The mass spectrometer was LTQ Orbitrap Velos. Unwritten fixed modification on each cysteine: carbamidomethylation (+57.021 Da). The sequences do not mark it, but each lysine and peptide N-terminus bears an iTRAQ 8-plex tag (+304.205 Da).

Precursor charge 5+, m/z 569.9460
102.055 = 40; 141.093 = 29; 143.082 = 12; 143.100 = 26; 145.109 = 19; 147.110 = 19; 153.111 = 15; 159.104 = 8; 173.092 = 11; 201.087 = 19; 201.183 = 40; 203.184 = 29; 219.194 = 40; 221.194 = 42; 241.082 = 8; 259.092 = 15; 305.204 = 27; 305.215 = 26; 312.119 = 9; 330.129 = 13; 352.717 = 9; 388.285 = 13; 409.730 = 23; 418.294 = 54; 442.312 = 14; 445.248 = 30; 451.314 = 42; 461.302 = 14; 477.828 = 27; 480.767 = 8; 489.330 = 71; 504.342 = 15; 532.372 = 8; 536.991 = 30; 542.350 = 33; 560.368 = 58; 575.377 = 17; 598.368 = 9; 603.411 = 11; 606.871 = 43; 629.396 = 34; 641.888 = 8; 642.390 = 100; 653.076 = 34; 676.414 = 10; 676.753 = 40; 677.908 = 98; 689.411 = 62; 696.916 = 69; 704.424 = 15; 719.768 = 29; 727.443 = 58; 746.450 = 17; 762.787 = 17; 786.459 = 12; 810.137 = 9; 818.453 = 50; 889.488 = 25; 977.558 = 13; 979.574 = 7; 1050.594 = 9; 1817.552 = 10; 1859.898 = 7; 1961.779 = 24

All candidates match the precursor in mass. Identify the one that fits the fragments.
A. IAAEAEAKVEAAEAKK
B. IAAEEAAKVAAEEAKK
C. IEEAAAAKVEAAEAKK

Choice B (IAAEEAAKVAAEEAKK).

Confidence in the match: firm
Fragment annotation: y1 at 451.314, y2++ at 442.312, y3++ at 477.828, y4++ at 542.350, y5++ at 606.871, y6++ at 642.390, y7++ at 677.908, y8++ at 727.443, y9+++ at 629.396, y10+++ at 653.076, y11+++ at 676.753, y12+++ at 719.768, y13+++ at 762.787, y14+++ at 786.459, y15+++ at 810.137, b1 at 418.294, b2 at 489.330, b3 at 560.368, b4 at 689.411, b5 at 818.453, b6 at 889.488, b8++ at 696.916, b9++ at 746.450, a3 at 532.372, int AA at 143.082, int AE-CO at 173.092, int AE at 201.087, int EE-H2O at 241.082, int EE at 259.092, int AEE-H2O at 312.119, int AEE at 330.129, int AK at 504.342, int AAK at 575.377, int AKV at 603.411, int EAAK at 704.424, imm. E at 102.055, intact tag at 305.215